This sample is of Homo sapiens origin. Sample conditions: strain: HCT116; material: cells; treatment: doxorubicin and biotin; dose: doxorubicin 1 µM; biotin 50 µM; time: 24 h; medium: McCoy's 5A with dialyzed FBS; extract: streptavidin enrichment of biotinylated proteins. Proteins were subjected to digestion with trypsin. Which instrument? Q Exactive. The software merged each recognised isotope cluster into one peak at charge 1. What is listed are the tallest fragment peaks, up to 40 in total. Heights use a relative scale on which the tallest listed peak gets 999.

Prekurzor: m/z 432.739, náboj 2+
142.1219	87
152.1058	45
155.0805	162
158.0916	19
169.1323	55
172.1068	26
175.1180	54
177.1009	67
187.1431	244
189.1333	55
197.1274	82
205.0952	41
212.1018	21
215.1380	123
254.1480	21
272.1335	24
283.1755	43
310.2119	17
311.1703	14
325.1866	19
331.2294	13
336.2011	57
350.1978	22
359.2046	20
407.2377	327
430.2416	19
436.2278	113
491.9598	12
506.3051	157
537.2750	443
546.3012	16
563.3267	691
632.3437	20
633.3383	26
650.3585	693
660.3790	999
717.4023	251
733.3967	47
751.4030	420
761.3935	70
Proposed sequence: FGPGVAFR[Methyl]
Posterior probability: 90%
Alternatives: -
PTMs: methylation on R8
Chemical formula: C42H61N11O9
Calculated monoisotopic mass: 863.4654 Da
Intensity explained: 52%
Bond coverage: 7 of 7
Taxon: Homo sapiens
Assignments: 189.1333 y(1)+, 336.2011 y(2)+, 407.2377 y(3)+, 506.3051 y(4)+, 563.3267 y(5)+, 660.3790 y(6)+, 717.4023 y(7)+, 359.2046 y(7)++, 205.0952 b(2)+, 172.1068 y(1)-NH3+, 546.3012 y(5)-NH3+, 177.1009 a(2)+, 155.0805 GP internal, 212.1018 GPG internal, 254.1480 PGV internal, 311.1703 GPGV internal, 325.1866 PGVA internal